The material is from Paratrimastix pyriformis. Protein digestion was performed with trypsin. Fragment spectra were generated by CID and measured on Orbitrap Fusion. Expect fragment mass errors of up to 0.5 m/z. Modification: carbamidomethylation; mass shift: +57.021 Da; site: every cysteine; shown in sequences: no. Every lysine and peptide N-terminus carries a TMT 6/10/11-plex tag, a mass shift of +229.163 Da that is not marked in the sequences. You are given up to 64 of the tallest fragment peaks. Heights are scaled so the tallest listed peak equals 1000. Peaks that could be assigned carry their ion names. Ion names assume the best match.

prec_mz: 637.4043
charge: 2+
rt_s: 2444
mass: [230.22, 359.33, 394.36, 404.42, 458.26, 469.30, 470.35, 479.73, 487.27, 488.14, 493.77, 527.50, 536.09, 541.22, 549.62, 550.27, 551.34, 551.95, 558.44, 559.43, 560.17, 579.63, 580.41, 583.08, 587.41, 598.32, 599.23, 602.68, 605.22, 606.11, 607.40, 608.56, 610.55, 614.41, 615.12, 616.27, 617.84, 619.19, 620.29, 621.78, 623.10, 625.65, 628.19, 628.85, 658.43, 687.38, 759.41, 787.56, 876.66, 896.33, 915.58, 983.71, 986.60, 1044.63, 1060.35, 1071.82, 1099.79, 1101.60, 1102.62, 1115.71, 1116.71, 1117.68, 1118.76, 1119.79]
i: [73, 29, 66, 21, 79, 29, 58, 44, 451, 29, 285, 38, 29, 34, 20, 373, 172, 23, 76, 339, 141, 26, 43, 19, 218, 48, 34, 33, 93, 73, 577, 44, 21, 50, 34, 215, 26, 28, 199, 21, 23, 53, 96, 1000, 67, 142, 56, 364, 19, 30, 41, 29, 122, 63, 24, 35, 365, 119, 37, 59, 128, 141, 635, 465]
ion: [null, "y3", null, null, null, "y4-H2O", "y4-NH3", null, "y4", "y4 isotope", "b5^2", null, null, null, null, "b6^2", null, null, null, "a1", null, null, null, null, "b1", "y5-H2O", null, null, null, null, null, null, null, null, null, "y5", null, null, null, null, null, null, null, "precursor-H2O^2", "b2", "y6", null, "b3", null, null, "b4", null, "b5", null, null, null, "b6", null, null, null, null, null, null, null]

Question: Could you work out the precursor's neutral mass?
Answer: The m/z less the proton mass (1.00728), all multiplied by 2, is 1272.794 Da.

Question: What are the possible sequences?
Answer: KAEQALR
Reliability: 0.99
Alternative assignments: none close

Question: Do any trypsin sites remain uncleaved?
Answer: Count: 1. Location: after K1.

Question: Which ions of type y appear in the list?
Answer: y3, y4, y5 and y6.